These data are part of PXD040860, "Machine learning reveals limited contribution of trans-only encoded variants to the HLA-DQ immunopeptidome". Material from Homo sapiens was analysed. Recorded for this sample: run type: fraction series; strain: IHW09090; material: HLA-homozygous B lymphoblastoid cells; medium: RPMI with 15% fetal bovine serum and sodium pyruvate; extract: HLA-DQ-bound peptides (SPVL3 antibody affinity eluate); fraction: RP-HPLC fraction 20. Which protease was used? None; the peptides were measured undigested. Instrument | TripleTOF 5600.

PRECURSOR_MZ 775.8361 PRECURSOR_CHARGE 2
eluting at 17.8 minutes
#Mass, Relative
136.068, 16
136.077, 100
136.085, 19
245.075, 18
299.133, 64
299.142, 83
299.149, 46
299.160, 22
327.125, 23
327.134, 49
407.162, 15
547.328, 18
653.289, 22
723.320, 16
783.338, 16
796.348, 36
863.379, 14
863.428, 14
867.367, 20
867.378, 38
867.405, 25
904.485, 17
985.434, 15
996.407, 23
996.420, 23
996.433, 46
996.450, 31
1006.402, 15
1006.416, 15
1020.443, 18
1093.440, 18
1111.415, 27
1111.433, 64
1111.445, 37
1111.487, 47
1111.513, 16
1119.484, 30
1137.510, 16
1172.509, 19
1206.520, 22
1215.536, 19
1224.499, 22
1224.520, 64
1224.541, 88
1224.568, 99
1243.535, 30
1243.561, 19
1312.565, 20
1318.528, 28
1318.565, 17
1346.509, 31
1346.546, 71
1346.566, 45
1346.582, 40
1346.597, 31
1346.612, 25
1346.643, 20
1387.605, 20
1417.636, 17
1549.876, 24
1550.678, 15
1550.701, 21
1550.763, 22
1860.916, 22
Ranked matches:
  YYLDEAGRCTACVS (near certain, 99%)
Elemental formula: C65H99N17O23S2
Calculated monoisotopic mass: 1549.6541 Da
Bond coverage: 10 of 13
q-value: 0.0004
Source protein: Tumor necrosis factor receptor superfamily member 8 (TNFRSF8, P28908)
Residues: 248-261
Precursor neutral mass: 1549.658 Da
Order taken from the database: G7-T10
Peak labels:
m/z 136.08: Y immonium
m/z 299.14: a2
m/z 327.13: b2
m/z 723.32: b13 2+
m/z 796.35: y8
m/z 867.38: y9
m/z 996.42: y10
m/z 1093.44: y11-H2O
m/z 1111.45: y11
m/z 1172.51: b10
m/z 1206.52: y12-H2O
m/z 1224.54: y12
m/z 1243.54: b11
m/z 1346.55: b12
m/z 1387.61: y13